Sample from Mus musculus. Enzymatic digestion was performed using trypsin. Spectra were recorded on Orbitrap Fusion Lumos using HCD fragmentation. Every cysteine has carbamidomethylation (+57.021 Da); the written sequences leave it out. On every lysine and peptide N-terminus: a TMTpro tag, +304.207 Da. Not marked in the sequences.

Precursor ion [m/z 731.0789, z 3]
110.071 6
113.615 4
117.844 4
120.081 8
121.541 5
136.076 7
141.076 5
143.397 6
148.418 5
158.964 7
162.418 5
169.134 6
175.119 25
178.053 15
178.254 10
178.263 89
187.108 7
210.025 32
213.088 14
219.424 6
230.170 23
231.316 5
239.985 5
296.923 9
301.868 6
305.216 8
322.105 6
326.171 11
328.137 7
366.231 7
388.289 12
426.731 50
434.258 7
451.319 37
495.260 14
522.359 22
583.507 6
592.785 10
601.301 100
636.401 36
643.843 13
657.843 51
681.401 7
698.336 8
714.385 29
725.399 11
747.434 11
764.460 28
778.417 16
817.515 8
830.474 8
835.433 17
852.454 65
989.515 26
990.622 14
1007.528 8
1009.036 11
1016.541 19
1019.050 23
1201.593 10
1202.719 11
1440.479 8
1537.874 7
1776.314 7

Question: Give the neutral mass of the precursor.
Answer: The m/z less the proton mass (1.00728), all multiplied by 3, is 2190.215 Da.

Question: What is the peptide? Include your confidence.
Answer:
- FREDHPDLIQNAK: near certain, 99%

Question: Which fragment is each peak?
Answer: 110.071: imm. H; 120.081: imm. F; 213.088: int(PD); 305.216: tag ion; 326.171: int(PDL); 426.731: b4++; 451.319: y1+; 495.260: b5++; 522.359: y2+; 592.785: b7-NH3++; 601.301: b7++; 636.401: y3+; 657.843: b8++; 714.385: b9++; 725.399: prec-NH3+++; 747.434: y4-NH3+; 764.460: y4+; 778.417: b10++; 835.433: b11++; 852.454: b4+; 989.515: b5+; 990.622: y6+; 1201.593: b7+; 1202.719: y8+

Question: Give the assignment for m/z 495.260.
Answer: At m/z 495.260 the ion is b5++, which denotes the first 5 residues (FREDH), charge 2+.